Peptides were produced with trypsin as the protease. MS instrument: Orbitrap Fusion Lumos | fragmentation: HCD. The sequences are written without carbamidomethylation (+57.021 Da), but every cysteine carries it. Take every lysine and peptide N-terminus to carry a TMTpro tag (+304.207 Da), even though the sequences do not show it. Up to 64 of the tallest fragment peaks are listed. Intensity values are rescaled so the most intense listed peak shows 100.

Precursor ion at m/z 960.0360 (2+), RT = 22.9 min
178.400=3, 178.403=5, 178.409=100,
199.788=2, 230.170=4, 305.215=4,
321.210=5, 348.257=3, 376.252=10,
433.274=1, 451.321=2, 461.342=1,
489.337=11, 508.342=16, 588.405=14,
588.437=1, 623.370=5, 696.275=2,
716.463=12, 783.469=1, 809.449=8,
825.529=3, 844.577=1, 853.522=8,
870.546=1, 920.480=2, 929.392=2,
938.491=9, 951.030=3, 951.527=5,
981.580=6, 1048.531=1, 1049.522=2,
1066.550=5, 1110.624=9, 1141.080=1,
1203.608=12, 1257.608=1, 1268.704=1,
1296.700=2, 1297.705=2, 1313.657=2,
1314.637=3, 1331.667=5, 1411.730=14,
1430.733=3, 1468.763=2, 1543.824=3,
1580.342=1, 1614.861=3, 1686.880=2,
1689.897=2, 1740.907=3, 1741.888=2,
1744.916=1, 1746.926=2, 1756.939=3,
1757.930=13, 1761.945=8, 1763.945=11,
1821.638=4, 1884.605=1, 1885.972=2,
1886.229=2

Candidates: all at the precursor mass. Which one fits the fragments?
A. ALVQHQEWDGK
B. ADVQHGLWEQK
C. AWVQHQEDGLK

A (ALVQHQEWDGK). Per candidate, the matched b and y ions number 20 for A, 4 for B and 4 for C.

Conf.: 99%
Matched peaks:
451.32	y1
508.34	y2
623.37	y3
809.45	y4
938.49	y5
1066.55	y6
1203.61	y7
1331.67	y8
1430.73	y9
1543.82	y10
376.25	b1
489.34	b2
588.41	b3
716.46	b4
853.52	b5
981.58	b6
1110.62	b7
1296.70	b8
1411.73	b9
1468.76	b10
920.48	y5-H2O
1048.53	y6-H2O
1049.52	y6-NH3
1313.66	y8-H2O
1314.64	y8-NH3
348.26	a1
461.34	a2
825.53	a5
1268.70	a8
951.03	p-H2O^2
951.53	p-NH3^2
305.22	whole tag
1297.71	b8 M+1